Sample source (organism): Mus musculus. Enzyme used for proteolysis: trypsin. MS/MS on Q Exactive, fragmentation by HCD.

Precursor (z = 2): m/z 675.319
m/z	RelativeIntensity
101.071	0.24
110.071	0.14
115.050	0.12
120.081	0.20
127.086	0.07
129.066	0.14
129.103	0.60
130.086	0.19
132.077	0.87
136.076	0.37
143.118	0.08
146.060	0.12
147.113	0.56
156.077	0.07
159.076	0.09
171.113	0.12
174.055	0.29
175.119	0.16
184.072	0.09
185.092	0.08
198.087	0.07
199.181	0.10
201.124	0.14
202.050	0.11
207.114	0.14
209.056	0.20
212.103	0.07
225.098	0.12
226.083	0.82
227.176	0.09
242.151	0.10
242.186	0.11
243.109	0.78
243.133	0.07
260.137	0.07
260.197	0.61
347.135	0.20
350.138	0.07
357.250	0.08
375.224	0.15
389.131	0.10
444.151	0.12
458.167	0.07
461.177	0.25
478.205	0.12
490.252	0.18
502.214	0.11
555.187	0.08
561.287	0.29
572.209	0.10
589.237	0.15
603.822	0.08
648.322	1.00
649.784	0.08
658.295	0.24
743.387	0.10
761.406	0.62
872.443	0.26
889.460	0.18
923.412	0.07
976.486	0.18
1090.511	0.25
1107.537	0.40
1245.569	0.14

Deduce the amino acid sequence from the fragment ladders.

The uncharged mass of the precursor at m/z 675.319 (2+) is 1348.623 Da.

y ladder as read from the C-terminus, with water plus a proton (19.018) as the base:
y1 147.113: +128.095 = K
y2 260.197: +113.084 = L/I
y3 375.224: +115.027 = D
y4 490.252: +115.028 = D
y5 561.287: +71.035 = A
y6 648.322: +87.035 = S
y7 761.406: +113.084 = L/I
y8 889.460: +128.054 = Q
y(n) 1107.537: +218.077 = a gap, perhaps A + M(+15.99), or M + S
Difference between MH+ and the last y ion: 242.09 = a gap, perhaps N + Q

The b-ion series, read from the N-terminus, with a start of 1.007 (one proton):
b2 243.109: +242.102 = a gap, perhaps N + Q
b(n) 461.177: +218.068 = a gap, perhaps A + M(+15.99), or M + S
b(n) 589.237: +128.060 = Q

What the steps support is (242.102 Da)(218.068 Da)QLSADDLK; they leave the rest open. Each L may be isoleucine.

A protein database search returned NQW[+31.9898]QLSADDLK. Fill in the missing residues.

NQ weighs 242.102, for the gap of 242.102.
W[+31.9898] weighs 218.069, for the gap of 218.068.
Its calculated mass is 1348.626 Da, and the precursor gives 1348.623.

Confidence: 90%
Peak annotations: {"101.071": "Imm-Q", "129.103": "y1-H2O", "130.086": "y1-NH3", "147.113": "y1", "159.076": "SA internal", "201.124": "LS internal", "225.098": "b2-H2O", "226.083": "b2-NH3", "242.151": "QL internal", "242.186": "y2-H2O", "243.109": "b2", "260.197": "y2", "347.135": "QW[+31.9898] internal", "375.224": "y3", "389.131": "SADD internal", "444.151": "b3-NH3", "461.177": "b3", "490.252": "y4", "561.287": "y5", "572.209": "b4-NH3", "589.237": "b4", "648.322": "y6", "743.387": "y7-H2O", "761.406": "y7", "872.443": "y8-NH3", "889.460": "y8", "1090.511": "y9-NH3", "1107.537": "y9"}